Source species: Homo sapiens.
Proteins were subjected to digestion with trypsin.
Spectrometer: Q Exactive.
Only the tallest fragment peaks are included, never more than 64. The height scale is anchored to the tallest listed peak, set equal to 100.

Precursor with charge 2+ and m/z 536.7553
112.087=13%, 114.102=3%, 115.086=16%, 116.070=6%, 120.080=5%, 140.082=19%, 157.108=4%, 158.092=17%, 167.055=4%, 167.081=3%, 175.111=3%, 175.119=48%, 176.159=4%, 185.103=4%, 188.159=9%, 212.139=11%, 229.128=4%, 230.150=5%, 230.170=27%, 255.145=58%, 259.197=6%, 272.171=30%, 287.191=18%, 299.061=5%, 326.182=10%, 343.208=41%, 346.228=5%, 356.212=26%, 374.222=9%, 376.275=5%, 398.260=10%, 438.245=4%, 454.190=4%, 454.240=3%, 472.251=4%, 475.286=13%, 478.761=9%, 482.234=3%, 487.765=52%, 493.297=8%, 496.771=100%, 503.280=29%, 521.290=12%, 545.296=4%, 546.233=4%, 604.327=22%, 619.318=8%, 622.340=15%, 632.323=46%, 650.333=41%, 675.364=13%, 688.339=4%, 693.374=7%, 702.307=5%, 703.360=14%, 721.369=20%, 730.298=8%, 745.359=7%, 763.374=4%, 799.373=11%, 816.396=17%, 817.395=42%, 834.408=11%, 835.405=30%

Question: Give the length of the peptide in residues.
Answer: Length: 7 residues.

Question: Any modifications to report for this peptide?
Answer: Yes, a TMT 6/10/11-plex tag on the N-terminus and phosphorylation on S2.

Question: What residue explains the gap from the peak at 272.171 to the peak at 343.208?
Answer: The peaks are 71.037 apart, matching alanine (A) with residue mass 71.037.

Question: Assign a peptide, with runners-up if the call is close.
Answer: [+229.1629]-GS[+79.9663]FEAPR (99%)

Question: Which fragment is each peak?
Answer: y1 (175.12) | y2 (272.17) | y3 (343.21) | y4 (472.25) | y5 (619.32) | b1 (287.19) | b2 (454.19) | b4 (730.30) | y1-H2O (157.11) | y1-NH3 (158.09) | y2-NH3 (255.15) | y3-NH3 (326.18) | y4-H2O (454.24) | y6-H3PO4 (688.34) | b2-H3PO4 (356.21) | b3-H3PO4 (503.28) | b4-H3PO4 (632.32) | b5-H3PO4 (703.36) | a1 (259.20) | a4 (702.31) | prec-H3PO4 2+ (487.77) | R-NH3 immonium (112.09) | F immonium (120.08) | whole tag (230.17)

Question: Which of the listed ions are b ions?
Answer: b1, b2 and b4.

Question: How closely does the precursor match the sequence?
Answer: Against the calculated m/z of 536.7549, the error is +0.7 ppm.